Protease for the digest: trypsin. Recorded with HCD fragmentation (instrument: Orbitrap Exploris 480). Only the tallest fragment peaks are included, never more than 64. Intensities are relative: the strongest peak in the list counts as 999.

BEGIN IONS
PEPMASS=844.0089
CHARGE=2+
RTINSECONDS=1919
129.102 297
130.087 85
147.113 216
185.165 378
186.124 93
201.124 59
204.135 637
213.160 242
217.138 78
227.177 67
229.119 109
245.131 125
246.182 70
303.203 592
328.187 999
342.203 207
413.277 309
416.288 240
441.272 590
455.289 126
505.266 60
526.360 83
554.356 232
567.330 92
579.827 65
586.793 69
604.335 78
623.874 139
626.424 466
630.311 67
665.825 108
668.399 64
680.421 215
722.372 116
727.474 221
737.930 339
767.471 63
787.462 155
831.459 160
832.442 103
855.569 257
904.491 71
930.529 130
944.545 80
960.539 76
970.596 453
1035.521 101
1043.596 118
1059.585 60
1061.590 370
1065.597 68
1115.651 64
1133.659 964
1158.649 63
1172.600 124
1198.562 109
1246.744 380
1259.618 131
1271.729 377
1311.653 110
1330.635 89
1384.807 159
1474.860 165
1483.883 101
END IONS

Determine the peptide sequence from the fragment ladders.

Precursor m/z = 844.0089, charge = 2+, neutral mass = 1686.003 Da.

y ions read from the C-terminal end; the starting point is water plus a proton (19.018):
y1 147.113: +128.095 = K
y2 204.135: +57.022 = G
y3 303.203: +99.068 = V
y4 416.288: +113.085 = L/I
y6 626.424: +210.136 = a gap that could be L/I + P
y7 727.474: +101.050 = T
y8 855.569: +128.095 = K
y9 970.596: +115.027 = D
y10 1133.659: +163.063 = Y
y11 1246.744: +113.085 = L/I
y13 1474.860: +228.116 = a gap that could be D + L/I, or E + V
From the final y ion to the whole peptide (MH+): 212.15 = a gap that could be L/I + V

In the b series, reading runs from the N-terminus and begins at a proton (1.007):
b2 213.160: +212.153 = a gap that could be L/I + V
b3 328.187: +115.027 = D
b4 441.272: +113.085 = L/I
b5 554.356: +113.084 = L/I
b7 832.442: +278.086 = a gap that could be D + Y, or M + M(+15.99)
b8 960.539: +128.097 = K
b9 1061.590: +101.051 = T
b10 1158.649: +97.059 = P
b11 1271.729: +113.080 = L/I
b12 1384.807: +113.078 = L/I
b13 1483.883: +99.076 = V
Mass difference, last b ion to MH+ minus H2O: 185.12 = a gap that could be G + K

Combined: {212.153}DLLYDKTPLLVGK. These steps give only the mass of each gap. Mass does not tell L from I, so L stands for either.

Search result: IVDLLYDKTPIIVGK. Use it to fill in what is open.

- IV: calculated 212.152, observed 212.153
The peptide's calculated mass is 1685.997 Da.

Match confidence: near certain
Fragment ions:
147.113 → y1+
204.135 → y2+
303.203 → y3+
416.288 → y4+
626.424 → y6+
727.474 → y7+
855.569 → y8+
970.596 → y9+
1133.659 → y10+
567.330 → y10++
1246.744 → y11+
623.874 → y11++
680.421 → y12++
1474.860 → y13+
737.930 → y13++
787.462 → y14++
213.160 → b2+
328.187 → b3+
441.272 → b4+
554.356 → b5+
832.442 → b7+
960.539 → b8+
1061.590 → b9+
1158.649 → b10+
579.827 → b10++
1271.729 → b11+
1384.807 → b12+
1483.883 → b13+
129.102 → y1-H2O+
130.087 → y1-NH3+
186.124 → y2-H2O+
1115.651 → y10-H2O+
185.165 → a2+
413.277 → a4+
526.360 → a5+
201.124 → int. DL-CO
227.177 → int. LL
229.119 → int. DL
342.203 → int. DLL
505.266 → int. DLLY
Probably co-isolated: IMIASHMDEIGLMVK [z=2] - b2+ 245.131, y2+ 246.182, y9+ 1035.521, b11+ 1198.562, y11+ 1259.618, b12+ 1311.653